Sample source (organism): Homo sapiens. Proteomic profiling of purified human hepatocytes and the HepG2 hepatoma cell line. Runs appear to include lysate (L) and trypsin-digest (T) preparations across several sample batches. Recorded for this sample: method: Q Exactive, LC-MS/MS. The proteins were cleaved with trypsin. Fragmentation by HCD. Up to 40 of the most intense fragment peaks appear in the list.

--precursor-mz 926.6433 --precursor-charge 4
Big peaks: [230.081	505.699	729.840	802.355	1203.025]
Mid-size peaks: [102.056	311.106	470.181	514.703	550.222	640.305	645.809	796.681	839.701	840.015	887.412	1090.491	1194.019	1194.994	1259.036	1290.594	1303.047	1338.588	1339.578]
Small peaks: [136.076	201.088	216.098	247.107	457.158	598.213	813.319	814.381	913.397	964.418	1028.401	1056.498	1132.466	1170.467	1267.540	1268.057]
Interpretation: YM(+15.99)GTESQGSAAAEPEDDSFHWTPHTSVEPGHSDK (0.90)
Chemical formula: C157H223N43O60S
Bond coverage: 10 of 33
Protein's organism: Homo sapiens
Observed mass: 3702.544 Da
Stretches of unproven order: Y1-M2, G3-E5, S6-Q7, G8-A10, P14-T22, P23-H24, T25-E28, P29-K34
Interpreted peaks: immonium E 102.06; immonium Y 136.08; internal AE 201.09; internal SQ 216.10; b2-CH4SO 247.11; b2 311.11; internal PEDD 457.16; b5 598.21; y6 640.31; y12++ 645.81; y21+++ 802.36; b7 813.32; y27+++ 964.42; b10 1028.40; y10 1056.50; b12 1170.47; y21-H2O++ 1194.02; y21++ 1203.03; y22-NH3++ 1259.04; y22++ 1267.54; y12 1290.59; y23++ 1303.05; y24++ 1338.59